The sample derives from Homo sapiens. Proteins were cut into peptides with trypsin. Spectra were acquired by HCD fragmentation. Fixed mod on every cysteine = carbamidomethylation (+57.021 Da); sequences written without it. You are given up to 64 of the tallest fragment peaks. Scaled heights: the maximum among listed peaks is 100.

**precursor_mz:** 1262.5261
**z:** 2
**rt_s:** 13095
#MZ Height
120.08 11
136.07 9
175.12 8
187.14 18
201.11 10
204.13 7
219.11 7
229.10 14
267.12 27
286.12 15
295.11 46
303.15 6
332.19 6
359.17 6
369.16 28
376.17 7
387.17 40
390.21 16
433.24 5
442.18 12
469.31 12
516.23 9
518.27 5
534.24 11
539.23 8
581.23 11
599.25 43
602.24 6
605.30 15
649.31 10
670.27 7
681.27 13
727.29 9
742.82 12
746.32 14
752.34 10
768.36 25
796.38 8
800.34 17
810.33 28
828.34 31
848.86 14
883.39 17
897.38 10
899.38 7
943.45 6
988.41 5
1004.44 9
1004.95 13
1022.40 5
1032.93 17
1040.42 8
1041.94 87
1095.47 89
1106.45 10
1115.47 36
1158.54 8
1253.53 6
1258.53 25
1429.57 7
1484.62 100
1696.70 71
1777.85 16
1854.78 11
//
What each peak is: 175.12 = y1 +R | 390.21 = y4 +GGT | 518.27 = y5 +Q | 605.30 = y6 +S | 768.36 = y7 +Y | 883.39 = y8 +D | 1095.47 = y10 +PD | 1258.53 = y11 +Y | 1484.62 = y13 +PE | 742.82 = y13²⁺ | 1696.70 = y15 +PD | 848.86 = y15²⁺ | 899.38 = y16²⁺ +T | 1854.78 = y17 +G | 1041.94 = y19²⁺ +PM | 1115.47 = y20²⁺ +F | 295.11 = b2 +YM | 442.18 = b3 +F | 539.23 = b4 +P | 670.27 = b5 +M | 727.29 = b6 +G | 828.34 = b7 +T | 1040.42 = b9 +PD | 1429.57 = b12 +PEY | 1032.93 = y19-H2O²⁺ | 810.33 = b7-H2O | 1022.40 = b9-H2O | 267.12 = a2 | 800.34 = a7 | 201.11 = int(PM-CO) | 229.10 = int(PM) | 286.12 = int(PMG) | 376.17 = int(MFP) | 387.17 = int(PMGT) | 599.25 = int(PMGTPD) | 602.24 = int(PDPEY) | 120.08 = immonium F | 136.07 = immonium Y
Assignment: YMFPMGTPDPEYPDDYSQGGTR [99%]
PTMs: none; Elemental formula: C111H154N26O38S2; Calculated monoisotopic mass: 2523.0359 Da; Precursor error: +0.7 ppm; Intensity explained: 77%; Bond coverage: 15 of 21; Protein match: Alkaline phosphatase, germ cell type (ALPG, P10696); Observed mass: 2523.038 Da; Residues the ladder does not order: Y1-M2, P8-D9, P10-E11, P13-D14, G19-T21